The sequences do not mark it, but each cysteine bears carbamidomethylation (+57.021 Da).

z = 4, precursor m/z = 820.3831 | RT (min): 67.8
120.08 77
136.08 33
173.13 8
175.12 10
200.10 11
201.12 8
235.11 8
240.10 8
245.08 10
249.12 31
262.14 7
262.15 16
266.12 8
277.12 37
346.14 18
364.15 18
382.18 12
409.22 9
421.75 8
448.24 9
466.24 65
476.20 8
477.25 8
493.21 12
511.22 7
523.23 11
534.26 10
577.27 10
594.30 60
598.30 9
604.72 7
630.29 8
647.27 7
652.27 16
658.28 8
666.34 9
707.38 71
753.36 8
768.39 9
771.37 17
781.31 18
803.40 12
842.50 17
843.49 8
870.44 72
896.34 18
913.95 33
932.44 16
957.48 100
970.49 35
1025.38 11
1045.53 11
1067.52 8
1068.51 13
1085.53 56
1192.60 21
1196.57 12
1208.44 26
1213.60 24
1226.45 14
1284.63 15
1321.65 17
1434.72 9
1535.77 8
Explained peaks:
* 120.08 = immonium F
* 870.44 = y15++
* 970.49 = y17++
* 913.95 = y16++
* 1208.44 = b11-H2O
* 1192.60 = y10
* 781.31 = b6
* 896.34 = b7
* 652.27 = b5
* 932.44 = y8
* 1226.45 = b11
* 803.40 = y7
* 1025.38 = b8
* 1045.53 = y9
* 523.23 = b4
* 768.39 = y13++
* 1434.72 = y12
* 666.34 = y6
* 448.24 = y4
* 266.12 = b2
* 1535.77 = y13
* 604.72 = b11-H2O++
* 262.14 = y2
Candidate: HQQEEEN[Deamidated]EGGSILSGFTLEFLEHAFSVDK
ID confidence: 99%
Elemental formula: C144H212N36O52
Mass error: -0.6 ppm
Bond coverage: 19 of 28
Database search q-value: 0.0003
Protein match: Glycinin G1 (GY1, P04776)
Protein positions: 209-237
Organism: Glycine max
Precursor neutral mass: 3277.503 Da

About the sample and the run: Recorded for this sample: organism: Glycine max; material: soybean protein isolate; extract: alkaline extraction, acid precipitation, soluble at pH 7.2, ultrafiltration 3 kDa. Proteolytic enzyme: trypsin. Instrument: Orbitrap Exploris 480 (fragmentation by HCD).